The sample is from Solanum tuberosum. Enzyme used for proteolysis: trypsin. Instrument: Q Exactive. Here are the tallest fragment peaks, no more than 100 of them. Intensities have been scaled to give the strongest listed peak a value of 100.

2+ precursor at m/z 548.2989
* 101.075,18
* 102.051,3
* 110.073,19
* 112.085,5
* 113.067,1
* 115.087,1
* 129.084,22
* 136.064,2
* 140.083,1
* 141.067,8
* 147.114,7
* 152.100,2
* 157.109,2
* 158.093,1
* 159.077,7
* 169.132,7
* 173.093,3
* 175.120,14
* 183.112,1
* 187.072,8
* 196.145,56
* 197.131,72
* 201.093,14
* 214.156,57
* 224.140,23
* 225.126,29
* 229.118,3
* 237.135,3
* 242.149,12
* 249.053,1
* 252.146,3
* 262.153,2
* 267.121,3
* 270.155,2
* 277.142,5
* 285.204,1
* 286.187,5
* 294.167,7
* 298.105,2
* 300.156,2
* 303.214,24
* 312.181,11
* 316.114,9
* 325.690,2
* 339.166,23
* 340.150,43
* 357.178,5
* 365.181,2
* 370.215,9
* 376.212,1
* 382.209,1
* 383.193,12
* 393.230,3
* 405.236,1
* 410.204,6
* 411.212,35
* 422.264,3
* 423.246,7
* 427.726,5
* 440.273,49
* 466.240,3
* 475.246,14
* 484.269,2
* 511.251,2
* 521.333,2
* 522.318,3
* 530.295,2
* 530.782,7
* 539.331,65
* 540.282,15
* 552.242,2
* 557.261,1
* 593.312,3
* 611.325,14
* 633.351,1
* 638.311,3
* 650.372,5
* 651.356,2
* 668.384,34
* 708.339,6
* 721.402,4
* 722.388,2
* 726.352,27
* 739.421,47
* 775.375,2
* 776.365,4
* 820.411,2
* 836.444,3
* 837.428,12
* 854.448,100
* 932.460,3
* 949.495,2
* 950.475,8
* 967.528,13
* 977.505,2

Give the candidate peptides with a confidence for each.
1) QLDAEVHRK (99%)

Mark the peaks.
* 147.11 = y1
* 303.21 = y2
* 440.27 = y3
* 668.38 = y5
* 739.42 = y6
* 370.22 = y6 2+
* 854.45 = y7
* 427.73 = y7 2+
* 967.53 = y8
* 484.27 = y8 2+
* 242.15 = b2
* 357.18 = b3
* 557.26 = b5
* 949.50 = b8
* 475.25 = b8 2+
* 285.20 = y2-H2O
* 286.19 = y2-NH3
* 422.26 = y3-H2O
* 423.25 = y3-NH3
* 521.33 = y4-H2O
* 522.32 = y4-NH3
* 650.37 = y5-H2O
* 651.36 = y5-NH3
* 325.69 = y5-H2O 2+
* 721.40 = y6-H2O
* 722.39 = y6-NH3
* 836.44 = y7-H2O
* 837.43 = y7-NH3
* 224.14 = b2-H2O
* 225.13 = b2-NH3
* 339.17 = b3-H2O
* 340.15 = b3-NH3
* 410.20 = b4-H2O
* 638.31 = b6-H2O
* 775.38 = b7-H2O
* 776.37 = b7-NH3
* 932.46 = b8-NH3
* 466.24 = b8-H2O 2+
* 214.16 = a2
* 159.08 = int(DA-CO)
* 187.07 = int(DA)
* 229.12 = int(LD)
* 237.14 = int(VH)
* 294.17 = int(HR)
* 298.11 = int(DAE-H2O)
* 300.16 = int(LDA)
* 316.11 = int(DAE)
* 110.07 = Imm-H

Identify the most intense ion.
The signal at m/z 854.448 is annotated y7: the last 7 residues (DAEVHRK), charge 1+.